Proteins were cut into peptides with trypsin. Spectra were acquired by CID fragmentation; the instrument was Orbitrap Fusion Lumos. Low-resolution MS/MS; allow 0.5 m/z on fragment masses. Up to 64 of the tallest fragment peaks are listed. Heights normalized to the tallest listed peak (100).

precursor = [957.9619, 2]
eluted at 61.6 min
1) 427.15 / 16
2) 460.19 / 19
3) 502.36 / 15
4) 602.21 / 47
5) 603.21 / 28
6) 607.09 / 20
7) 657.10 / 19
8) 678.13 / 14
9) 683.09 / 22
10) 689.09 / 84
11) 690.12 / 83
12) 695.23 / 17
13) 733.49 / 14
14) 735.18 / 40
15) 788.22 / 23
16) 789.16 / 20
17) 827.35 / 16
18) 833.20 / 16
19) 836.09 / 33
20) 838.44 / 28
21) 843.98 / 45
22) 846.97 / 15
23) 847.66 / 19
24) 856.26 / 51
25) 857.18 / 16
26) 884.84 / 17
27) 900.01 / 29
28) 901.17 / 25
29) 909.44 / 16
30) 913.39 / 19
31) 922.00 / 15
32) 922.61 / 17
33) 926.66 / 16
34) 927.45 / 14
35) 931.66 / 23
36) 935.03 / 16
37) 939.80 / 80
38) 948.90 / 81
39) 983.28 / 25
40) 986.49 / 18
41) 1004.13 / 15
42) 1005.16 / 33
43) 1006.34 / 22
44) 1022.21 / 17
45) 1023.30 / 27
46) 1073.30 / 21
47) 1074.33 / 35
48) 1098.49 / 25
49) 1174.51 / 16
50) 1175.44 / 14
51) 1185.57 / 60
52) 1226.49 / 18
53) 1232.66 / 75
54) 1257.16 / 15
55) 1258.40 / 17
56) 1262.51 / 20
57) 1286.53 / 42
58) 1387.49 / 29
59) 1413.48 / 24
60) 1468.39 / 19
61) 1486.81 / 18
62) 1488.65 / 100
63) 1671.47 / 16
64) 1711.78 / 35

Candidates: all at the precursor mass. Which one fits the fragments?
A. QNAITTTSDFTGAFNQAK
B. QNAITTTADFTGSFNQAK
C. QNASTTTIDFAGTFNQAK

QNAITTTSDFTGAFNQAK, candidate A. b and y ions matched: 12 for A, 7 for B and 9 for C.

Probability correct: 99%
Peak labels: 460.19 is y4; 607.09 is y5; 678.13 is y6; 735.18 is y7; 836.09 is y8; 983.28 is y9; 1098.49 is y10; 1185.57 is y11; 1286.53 is y12; 1387.49 is y13; 1488.65 is y14; 427.15 is b4; 948.90 is prec-H2O 2+